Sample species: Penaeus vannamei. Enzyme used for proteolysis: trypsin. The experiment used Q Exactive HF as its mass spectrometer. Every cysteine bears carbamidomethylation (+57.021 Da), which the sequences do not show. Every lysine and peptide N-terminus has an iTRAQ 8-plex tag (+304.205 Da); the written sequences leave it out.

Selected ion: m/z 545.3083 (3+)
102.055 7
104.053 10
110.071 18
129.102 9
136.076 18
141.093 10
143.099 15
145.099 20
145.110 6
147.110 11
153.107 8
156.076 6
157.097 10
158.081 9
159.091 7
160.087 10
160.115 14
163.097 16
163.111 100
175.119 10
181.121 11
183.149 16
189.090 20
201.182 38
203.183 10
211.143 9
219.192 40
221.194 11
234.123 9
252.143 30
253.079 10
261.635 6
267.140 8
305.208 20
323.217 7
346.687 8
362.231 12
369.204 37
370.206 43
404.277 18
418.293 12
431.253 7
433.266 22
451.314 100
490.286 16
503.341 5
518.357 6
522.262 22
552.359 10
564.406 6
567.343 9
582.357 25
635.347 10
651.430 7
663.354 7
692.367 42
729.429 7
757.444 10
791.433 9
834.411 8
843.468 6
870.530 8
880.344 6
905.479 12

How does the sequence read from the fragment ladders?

Precursor neutral mass is 1632.903 Da (m/z 545.3083, charge state 3+).

y series, read from the C-terminus, starting from water plus a proton (19.018):
y1 451.314: +432.296 = K(+304.21)
y2 582.357: +131.043 = M
y3 729.429: +147.072 = F
y4 843.468: +114.039 = N
The whole peptide (MH+) lies 790.44 above the last y ion, matching a gap of unknown composition

b series, read from the N-terminus, starting from a proton (1.007):
b1 362.231: +361.224 = G with the terminal +304.21
b2 522.262: +160.031 = C(+57.02)
b3 635.347: +113.085 = L/I
b4 692.367: +57.020 = G
b5 791.433: +99.066 = V
b6 905.479: +114.046 = N
Last b ion to whole peptide (MH+, less water): 710.42 = a gap of unknown composition

The matching peptide is GCLGVNFMK; 1632.894 Da is its calculated mass. Note that the steps do not separate L from I.

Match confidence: 0.99
Peak annotations:
  451.314 y1
  582.357 y2
  729.429 y3
  843.468 y4
  362.231 b1
  522.262 b2
  635.347 b3
  692.367 b4
  791.433 b5
  905.479 b6
  104.053 immonium M